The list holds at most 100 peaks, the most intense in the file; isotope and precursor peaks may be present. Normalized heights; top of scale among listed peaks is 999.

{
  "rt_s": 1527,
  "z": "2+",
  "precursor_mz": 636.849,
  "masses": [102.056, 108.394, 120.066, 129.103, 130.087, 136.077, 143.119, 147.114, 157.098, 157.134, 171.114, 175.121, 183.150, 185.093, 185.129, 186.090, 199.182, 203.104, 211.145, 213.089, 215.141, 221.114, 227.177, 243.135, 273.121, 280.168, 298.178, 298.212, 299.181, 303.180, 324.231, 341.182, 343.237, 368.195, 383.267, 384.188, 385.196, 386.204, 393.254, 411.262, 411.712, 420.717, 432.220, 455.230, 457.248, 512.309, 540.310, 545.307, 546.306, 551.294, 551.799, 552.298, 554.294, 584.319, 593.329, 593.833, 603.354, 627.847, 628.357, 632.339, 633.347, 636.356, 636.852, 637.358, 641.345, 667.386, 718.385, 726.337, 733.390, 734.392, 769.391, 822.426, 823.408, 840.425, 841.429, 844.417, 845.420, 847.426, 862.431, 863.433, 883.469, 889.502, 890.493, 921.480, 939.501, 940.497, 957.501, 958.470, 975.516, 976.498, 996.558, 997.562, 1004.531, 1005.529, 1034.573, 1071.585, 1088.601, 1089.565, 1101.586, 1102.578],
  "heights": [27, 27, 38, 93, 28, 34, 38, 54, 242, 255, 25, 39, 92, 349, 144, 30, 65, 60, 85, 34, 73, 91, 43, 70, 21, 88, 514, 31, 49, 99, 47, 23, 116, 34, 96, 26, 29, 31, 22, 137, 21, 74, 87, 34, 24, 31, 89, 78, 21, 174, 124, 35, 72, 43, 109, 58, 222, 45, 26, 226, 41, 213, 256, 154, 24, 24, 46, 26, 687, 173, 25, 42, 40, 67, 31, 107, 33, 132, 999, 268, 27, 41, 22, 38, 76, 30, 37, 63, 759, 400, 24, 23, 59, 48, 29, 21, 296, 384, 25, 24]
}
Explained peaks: y1 (175.12), y3 (303.18), y4 (432.22), y5 (545.31), y6 (632.34), y7 (733.39), y8 (862.43), y9 (975.52), y10 (1088.60), y11++ (593.33), b2 (185.09), b3 (298.18), b4 (411.26), b5 (540.31), y8-H2O (844.42), y9-H2O (957.50), y11-H2O++ (584.32), b3-H2O (280.17), b4-H2O (393.25), a2 (157.10), a4 (383.27), a5 (512.31), precursor-H2O++ (627.85), int(PL-CO) (183.15), int(LL-CO) (199.18), int(PL) (211.15), int(LE-CO) (215.14), int(LL) (227.18), int(LE) (243.14), int(PLL) (324.23), immonium E (102.06), b3 iso1 (299.18), y5 iso1 (546.31), y11++ iso1 (593.83), y6 iso1 (633.35), y7 iso1 (734.39), y8-H2O iso1 (845.42), y8 iso1 (863.43)
Peptide matches: {"SPLLETSIEGAR": "firm"}
Mods: none
Matched intensity: 59%
Cleavages seen: 10 of 11
Precursor neutral mass: 1271.683 Da
Order not fixed by the main ion series: G10-A11

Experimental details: Derived from Desulfofundulus sp. TPOSR. Sample conditions: strain: TPOSR (DSM 110707); genome: GCF_011393055.1; material: cells; treatment: methanol (20 mM) as electron donor; time: mid-exponential phase. The proteins underwent trypsin digestion. MS/MS on Orbitrap Exploris 480, fragmentation by HCD.